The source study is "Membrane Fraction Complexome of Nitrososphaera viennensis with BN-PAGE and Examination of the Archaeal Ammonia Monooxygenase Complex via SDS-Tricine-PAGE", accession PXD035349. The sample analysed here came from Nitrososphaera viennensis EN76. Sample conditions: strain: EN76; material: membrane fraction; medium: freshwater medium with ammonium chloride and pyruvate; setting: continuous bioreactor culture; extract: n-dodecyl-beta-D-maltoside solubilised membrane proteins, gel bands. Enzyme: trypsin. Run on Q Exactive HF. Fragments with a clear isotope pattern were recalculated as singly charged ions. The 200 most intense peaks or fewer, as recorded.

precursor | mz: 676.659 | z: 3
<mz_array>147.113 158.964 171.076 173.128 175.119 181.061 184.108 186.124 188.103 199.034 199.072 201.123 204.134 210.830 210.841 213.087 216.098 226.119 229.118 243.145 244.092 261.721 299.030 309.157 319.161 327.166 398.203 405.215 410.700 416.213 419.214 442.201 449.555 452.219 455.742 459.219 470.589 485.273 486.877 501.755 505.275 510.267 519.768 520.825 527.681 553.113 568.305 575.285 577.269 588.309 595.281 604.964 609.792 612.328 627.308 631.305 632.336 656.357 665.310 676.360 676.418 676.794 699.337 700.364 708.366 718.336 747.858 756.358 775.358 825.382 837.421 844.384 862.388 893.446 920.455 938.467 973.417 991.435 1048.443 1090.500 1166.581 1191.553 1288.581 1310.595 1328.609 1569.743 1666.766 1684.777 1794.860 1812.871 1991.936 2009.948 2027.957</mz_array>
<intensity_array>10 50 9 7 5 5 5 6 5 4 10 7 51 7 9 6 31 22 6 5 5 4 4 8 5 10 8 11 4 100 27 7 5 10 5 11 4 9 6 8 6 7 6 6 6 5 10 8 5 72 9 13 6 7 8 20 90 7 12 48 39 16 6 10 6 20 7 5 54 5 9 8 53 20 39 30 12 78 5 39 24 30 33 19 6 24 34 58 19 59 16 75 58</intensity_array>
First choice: TANVSASGSQPSSPPGNAVDGK
How sure: 55%
Peak identities: 2027.957 = parent, 775.358 = b9, 204.134 = y2, 631.305 = b7, 147.113 = y1, 627.308 = y13^2, 699.337 = y15^2, 186.124 = y2-H2O, 319.161 = y3